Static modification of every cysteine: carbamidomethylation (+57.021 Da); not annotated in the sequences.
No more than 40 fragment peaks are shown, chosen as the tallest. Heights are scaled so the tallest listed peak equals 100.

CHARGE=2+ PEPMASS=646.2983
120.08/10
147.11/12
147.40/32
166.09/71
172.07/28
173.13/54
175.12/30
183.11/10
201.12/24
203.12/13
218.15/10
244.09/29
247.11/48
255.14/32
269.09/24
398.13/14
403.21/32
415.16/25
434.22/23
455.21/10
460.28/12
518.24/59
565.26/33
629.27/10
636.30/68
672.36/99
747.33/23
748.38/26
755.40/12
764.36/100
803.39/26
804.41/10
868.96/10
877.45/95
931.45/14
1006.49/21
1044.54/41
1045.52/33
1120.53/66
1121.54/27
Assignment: [Carbamyl]-QNELQAMMQR (prob. 80%)
Ion assignments:
172.07 b1
175.12 y1
244.09 internal NE
269.09 b2-NH3
398.13 b3-NH3
415.16 b3
434.22 y3
565.26 y4
636.30 y5
747.33 y6-NH3
764.36 y6
877.45 y7
1006.49 y8
1120.53 y9

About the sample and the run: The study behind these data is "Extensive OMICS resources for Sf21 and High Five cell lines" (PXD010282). The study's record names Spodoptera frugiperda and Trichoplusia ni. Sample details: strain: High Five; material: cells; extract: tryptic peptides, high pH reversed-phase prefractionated; method: MaxQuant Andromeda peak list, HCD FTMS. The digesting enzyme was trypsin. These are deconvoluted peaks, so an ion of higher charge, the precursor included, can appear at its 1+ m/z.